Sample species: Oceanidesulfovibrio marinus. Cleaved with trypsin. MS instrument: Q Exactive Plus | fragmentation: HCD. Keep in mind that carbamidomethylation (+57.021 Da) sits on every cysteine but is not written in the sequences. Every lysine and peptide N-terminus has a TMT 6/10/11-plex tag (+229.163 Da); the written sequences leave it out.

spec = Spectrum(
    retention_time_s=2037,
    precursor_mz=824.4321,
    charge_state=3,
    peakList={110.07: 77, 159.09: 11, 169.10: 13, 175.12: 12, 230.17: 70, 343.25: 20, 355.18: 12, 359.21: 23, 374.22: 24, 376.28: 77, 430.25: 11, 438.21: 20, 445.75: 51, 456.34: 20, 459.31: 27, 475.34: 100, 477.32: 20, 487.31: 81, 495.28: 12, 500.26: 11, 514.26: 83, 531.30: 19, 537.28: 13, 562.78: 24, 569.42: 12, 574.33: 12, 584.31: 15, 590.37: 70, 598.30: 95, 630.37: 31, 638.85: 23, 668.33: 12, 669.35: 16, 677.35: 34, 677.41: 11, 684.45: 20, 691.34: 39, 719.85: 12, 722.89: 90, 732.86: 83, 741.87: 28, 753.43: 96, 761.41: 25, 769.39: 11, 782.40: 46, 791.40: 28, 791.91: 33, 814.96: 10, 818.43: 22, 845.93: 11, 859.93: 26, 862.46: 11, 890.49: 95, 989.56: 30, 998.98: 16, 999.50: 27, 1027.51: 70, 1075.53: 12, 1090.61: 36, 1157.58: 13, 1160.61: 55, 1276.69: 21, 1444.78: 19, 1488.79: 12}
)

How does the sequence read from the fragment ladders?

Precursor m/z = 824.4321, charge = 3+, neutral mass = 2470.274 Da.

y series, C-terminal end first, starting from the mass of water plus a proton (19.018):
y1 376.28: +357.26 = K(+229.16)
y2 475.34: +99.06 = V
y3 590.37: +115.03 = D
y4 753.43: +163.06 = Y
y5 890.49: +137.06 = H
y6 989.56: +99.07 = V
y7 1090.61: +101.05 = T
y8 1276.69: +186.08 = W
y10 1444.78: +168.09 = a gap (could be A + P, in either order)
MH+ minus the last y ion: 1026.50 = a gap of unknown composition

b series (read from the N-terminus; start 1.007, a proton):
b1 359.21: +358.20 = E with the terminal +229.16
b2 430.25: +71.04 = A
b3 531.30: +101.05 = T
b4 630.37: +99.07 = V
b5 761.41: +131.04 = M
b7 1027.51: +266.10 = a gap (could be E + H, in either order)

That gives EATVM{266.10}{168.09}WTVHYDVK; these steps do not settle the rest.

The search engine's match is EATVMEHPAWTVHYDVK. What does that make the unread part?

266.10 = EH (calculated 266.102)
168.09 = PA (calculated 168.090)
The whole peptide comes to 2470.272 Da, against 2470.274 measured.

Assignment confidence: 0.99
Ions assigned:
110.07	immonium H
159.09	immonium W
169.10	PA internal
230.17	tag ion
355.18	PAW internal
359.21	b1
376.28	y1
430.25	b2
445.75	y5^2+
475.34	y2
495.28	y6^2+
514.26	b7^2+
531.30	b3
562.78	b8^2+
590.37	y3
598.30	b9^2+
630.37	b4
638.85	y8^2+
691.34	b10^2+
722.89	y10^2+
732.86	b11-H2O^2+
741.87	b11^2+
753.43	y4
761.41	b5
782.40	b12-H2O^2+
791.40	b12^2+
791.91	b12^2+ M+1
818.43	p-H2O^3+
859.93	b13^2+
890.49	y5
989.56	y6
998.98	b15^2+
1027.51	b7
1090.61	y7
1276.69	y8
1444.78	y10